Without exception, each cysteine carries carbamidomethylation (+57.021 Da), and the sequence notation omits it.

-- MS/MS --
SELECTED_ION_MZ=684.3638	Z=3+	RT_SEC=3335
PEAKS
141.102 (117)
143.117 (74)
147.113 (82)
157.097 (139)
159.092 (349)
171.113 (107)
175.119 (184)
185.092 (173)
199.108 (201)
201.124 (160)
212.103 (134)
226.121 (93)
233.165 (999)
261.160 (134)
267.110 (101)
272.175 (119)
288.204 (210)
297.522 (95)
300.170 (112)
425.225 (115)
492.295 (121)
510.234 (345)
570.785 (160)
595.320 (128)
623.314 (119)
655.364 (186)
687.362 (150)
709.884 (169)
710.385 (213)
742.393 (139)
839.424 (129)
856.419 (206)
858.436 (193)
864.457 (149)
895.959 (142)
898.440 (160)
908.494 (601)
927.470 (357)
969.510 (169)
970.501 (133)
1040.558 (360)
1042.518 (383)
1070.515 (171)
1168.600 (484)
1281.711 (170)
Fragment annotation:
mz,ion
175.119,y1
492.295,y4
655.364,y5
742.393,y6
856.419,y7
927.470,y8
1040.558,y9
1168.600,y10
1281.711,y11
709.884,y12++
895.959,y16++
969.510,y17++
261.160,b2
858.436,y15-H2O++
300.170,b3-H2O
233.165,a2
143.117,int GL-CO
171.113,int GL
267.110,int EH
710.385,y12++ M+1
Top candidate: LFGSVEHLQLANSYGLFR (confidence 99%)
Modifications: none
Chemical formula: C95H143N25O26
Cleavages seen: 12 of 17
Observed mass: 2050.070 Da
Order not shown by the fragments: G3-E6, G15-F17

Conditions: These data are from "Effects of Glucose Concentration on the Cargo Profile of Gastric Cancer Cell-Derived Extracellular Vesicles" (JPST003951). The sample comes from Mus musculus. Recorded for this sample: strain: GAN-KP gastric cancer cells; material: extracellular vesicles from conditioned medium. Peptides were generated by digestion with trypsin. Spectra were acquired on Q Exactive.